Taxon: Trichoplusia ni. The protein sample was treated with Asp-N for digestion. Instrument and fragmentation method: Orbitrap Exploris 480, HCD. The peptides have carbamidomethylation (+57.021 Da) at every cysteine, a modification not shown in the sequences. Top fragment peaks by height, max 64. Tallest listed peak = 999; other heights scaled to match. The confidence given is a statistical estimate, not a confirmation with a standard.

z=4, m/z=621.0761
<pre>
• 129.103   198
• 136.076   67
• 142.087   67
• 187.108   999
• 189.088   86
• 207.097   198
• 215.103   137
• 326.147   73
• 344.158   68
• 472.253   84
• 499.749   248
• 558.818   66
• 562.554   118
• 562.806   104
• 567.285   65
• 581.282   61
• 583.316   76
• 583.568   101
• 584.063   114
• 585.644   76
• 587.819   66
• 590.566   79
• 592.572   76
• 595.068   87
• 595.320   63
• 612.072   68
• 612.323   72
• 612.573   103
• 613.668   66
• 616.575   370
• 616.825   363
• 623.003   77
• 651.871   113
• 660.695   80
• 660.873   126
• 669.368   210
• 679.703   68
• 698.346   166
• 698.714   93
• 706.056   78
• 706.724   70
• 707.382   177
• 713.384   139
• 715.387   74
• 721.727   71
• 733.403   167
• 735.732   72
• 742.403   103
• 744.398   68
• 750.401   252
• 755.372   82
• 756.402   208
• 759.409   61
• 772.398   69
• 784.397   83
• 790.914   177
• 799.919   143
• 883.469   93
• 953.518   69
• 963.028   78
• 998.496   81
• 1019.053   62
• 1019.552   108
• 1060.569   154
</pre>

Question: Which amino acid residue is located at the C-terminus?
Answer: The residue is serine (S).

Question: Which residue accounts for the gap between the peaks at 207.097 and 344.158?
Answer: The two peaks differ by 137.061; this matches histidine (H), residue mass 137.059.

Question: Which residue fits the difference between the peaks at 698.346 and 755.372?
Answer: The observed gap, 57.026, agrees with the residue mass of glycine (G), 57.021.

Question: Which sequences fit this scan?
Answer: DVTRPEGKDYSVHRLILGTHTS
Match probability: 0.99

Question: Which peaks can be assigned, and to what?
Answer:
  207.097 y2
  344.158 y3
  660.873 y12^2
  742.403 y13^2
  799.919 y14^2
  595.320 y16^3
  756.402 y20^3
  215.103 b2
  472.253 b4
  698.346 b6
  755.372 b7
  883.469 b8
  998.496 b9
  499.749 b9^2
  581.282 b10^2
  623.003 b16^3
  660.695 b17^3
  1019.053 b18^2
  679.703 b18^3
  713.384 b19^3
  189.088 y2-18
  326.147 y3-18
  558.818 y10-18^2
  651.871 y12-18^2
  733.403 y13-18^2
  790.914 y14-18^2
  1060.569 b19-18^2
  187.108 a2
  616.575 precursor-18^4
  616.825 precursor-17^4
  136.076 Imm-Y
  1019.552 b18^2 iso1